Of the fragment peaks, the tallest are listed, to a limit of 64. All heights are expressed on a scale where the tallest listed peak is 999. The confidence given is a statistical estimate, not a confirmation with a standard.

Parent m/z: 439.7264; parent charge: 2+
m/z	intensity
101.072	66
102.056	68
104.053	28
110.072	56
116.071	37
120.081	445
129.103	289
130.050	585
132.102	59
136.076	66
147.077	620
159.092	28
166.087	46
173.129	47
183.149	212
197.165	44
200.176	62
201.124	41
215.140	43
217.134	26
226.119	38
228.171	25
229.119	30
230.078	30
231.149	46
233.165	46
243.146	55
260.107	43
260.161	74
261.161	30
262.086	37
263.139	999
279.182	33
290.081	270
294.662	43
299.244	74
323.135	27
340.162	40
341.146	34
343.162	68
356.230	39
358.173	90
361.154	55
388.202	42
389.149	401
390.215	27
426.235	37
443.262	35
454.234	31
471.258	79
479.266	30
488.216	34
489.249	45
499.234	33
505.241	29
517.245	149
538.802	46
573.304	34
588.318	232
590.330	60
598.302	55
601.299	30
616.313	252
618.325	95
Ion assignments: 166.087 y_1 | 263.139 y_2 | 228.171 b_2 | 388.202 b_3 | 517.245 b_4 | 616.313 b_5 | 499.234 b_4-H2O | 598.302 b_5-H2O | 200.176 a_2 | 489.249 a_4 | 588.318 a_5 | 389.149 int VC[+57.0215]E | 488.216 int VC[+57.0215]EV | 102.056 Imm-E | 120.081 Imm-F
Top candidate: KVC[+57.0215]EVPF
Estimated confidence: 99%
Mods: carbamidomethylation on C3
Molecular formula: C40H63N9O11S
Precursor error: +1.7 ppm
Matched intensity: 42%
Cleavages seen: 5 of 6
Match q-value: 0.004
Measured neutral mass: 877.438 Da

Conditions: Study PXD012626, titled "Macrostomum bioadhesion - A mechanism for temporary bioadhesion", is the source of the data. Biological source: Macrostomum lignano. Sample details: strain: DV1; material: tail tissue; extract: deglycosylated. Cleaved with Lys-N. Instrument and fragmentation method: Q Exactive, HCD.